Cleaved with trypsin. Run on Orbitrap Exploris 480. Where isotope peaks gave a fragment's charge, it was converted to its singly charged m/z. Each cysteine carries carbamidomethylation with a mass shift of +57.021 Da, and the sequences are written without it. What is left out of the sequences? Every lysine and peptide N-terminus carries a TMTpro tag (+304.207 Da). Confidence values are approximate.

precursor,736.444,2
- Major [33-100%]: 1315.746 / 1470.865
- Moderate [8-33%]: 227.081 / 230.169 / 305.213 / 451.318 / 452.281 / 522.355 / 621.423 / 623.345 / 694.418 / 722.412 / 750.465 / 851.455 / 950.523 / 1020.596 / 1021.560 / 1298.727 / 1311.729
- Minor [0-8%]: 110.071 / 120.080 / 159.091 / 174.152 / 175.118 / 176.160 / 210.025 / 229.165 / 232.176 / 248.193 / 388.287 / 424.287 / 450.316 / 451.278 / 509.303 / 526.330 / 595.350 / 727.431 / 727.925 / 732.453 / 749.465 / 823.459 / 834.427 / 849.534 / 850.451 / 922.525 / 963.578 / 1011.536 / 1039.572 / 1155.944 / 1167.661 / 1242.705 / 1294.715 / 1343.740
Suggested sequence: FGNVEVAK (confidence 99%)
Mods: only the fixed ones | Theoretical neutral mass: 1470.8692 Da | Cleavages seen: 7 of 7 | Neutral mass: 1470.873 Da
Interpreted peaks: 451.318 [y1]; 522.355 [y2]; 621.423 [y3]; 750.465 [y4]; 849.534 [y5]; 963.578 [y6]; 1020.596 [y7]; 452.281 [b1]; 509.303 [b2]; 623.345 [b3]; 722.412 [b4]; 851.455 [b5]; 950.523 [b6]; 1021.560 [b7]; 732.453 [y4-18]; 834.427 [b5-17]; 424.287 [a1]; 595.350 [a3]; 694.418 [a4]; 823.459 [a5]; 922.525 [a6]; 727.431 [parent-18^2]; 727.925 [parent-17^2]; 120.080 [imm F]; 305.213 [cleaved tag]